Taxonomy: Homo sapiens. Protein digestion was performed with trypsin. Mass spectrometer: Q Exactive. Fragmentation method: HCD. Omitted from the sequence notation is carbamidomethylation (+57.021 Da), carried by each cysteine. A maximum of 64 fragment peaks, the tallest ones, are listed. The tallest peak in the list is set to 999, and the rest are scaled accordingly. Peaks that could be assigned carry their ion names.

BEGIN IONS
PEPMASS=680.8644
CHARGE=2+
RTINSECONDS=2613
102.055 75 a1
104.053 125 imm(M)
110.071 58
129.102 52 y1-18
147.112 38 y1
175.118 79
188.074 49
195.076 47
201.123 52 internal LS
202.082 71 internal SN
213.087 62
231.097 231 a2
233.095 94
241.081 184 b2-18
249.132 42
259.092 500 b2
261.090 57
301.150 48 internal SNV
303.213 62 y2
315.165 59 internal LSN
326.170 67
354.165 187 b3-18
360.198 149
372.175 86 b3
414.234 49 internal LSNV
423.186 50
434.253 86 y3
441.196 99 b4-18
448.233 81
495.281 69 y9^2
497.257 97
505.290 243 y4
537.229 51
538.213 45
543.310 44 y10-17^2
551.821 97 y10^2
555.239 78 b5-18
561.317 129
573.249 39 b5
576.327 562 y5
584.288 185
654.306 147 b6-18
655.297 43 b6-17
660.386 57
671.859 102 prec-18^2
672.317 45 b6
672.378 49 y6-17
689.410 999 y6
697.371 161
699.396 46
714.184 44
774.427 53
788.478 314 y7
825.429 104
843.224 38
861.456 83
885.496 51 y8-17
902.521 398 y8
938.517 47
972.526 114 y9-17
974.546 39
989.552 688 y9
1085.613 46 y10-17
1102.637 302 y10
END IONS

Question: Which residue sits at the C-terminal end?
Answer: Lysine [K].

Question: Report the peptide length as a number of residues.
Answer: A total of 12 residues.

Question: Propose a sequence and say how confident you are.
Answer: EELSNVLAAMRK [firm, 99%]

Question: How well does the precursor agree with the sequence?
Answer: By calculation the m/z is 680.8663, which means an error of -2.8 ppm.

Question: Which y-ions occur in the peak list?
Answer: y1, y2, y3, y4, y5, y6, y7, y8, y9 and y10.

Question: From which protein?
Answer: Large ribosomal subunit protein eL36 (RPL36, Q9Y3U8), residues 88 to 99.

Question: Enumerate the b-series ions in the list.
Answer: b2, b3, b5 and b6.